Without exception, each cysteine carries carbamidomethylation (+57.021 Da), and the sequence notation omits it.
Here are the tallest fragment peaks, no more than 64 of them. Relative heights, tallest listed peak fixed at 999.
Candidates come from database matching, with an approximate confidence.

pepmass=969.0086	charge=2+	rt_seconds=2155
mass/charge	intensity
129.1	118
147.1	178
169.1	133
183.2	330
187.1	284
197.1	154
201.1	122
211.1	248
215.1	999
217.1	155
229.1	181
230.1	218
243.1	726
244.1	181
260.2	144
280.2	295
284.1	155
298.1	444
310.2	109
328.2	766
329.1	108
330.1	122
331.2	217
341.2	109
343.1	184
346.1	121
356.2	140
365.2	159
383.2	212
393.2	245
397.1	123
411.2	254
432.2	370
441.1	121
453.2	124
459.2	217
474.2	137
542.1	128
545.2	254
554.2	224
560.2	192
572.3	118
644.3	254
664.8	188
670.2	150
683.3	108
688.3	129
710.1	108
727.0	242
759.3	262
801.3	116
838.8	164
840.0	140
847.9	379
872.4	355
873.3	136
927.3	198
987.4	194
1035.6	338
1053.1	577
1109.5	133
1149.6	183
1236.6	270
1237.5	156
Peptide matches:
#1 ELIDTESNYLDVLTALK: high, 99%
Modifications: none; Precursor mass error: -0.7 ppm; Cleavages seen: 14 of 16; Taxon: Drosophila melanogaster
Identified fragments:
| m/z | ion |
|---|---|
| 215.1 | a2 |
| 328.2 | a3 |
| 243.1 | b2 |
| 847.9 | y15++ |
| 432.2 | y4 |
| 872.4 | y8 |
| 1035.6 | y9 |
| 1236.6 | y11 |
| 759.3 | y7 |
| 545.2 | y5 |
| 644.3 | y6 |
| 554.2 | b5-H2O |
| 331.2 | y3 |
| 1149.6 | y10 |
| 147.1 | y1 |
| 1237.5 | y11 iso1 |
| 260.2 | y2 |
| 356.2 | b3 |
| 873.3 | y8 iso1 |
| 453.2 | b4-H2O |
| 129.1 | y1-H2O |
| 572.3 | b5 |
| 683.3 | b6-H2O or y12++ |

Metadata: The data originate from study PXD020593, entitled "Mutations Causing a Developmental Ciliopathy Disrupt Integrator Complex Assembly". Species in the dataset: Drosophila melanogaster and Homo sapiens. The study identifies INTS13 germline variants in families with an oral-facial-digital ciliopathy and tests how they affect Integrator complex assembly. These runs are affinity pull-downs from nuclear extracts of S2 cells expressing tagged wild-type INTS13, the two patient-derived INTS13 variants, or INTS15, compared with control pull-downs, to identify co-purifying Integrator subunits. Conditions of this sample: strain: S2. Proteins were digested with trypsin. Data acquired on Orbitrap Fusion. Fragment m/z values are accurate only to about 0.5.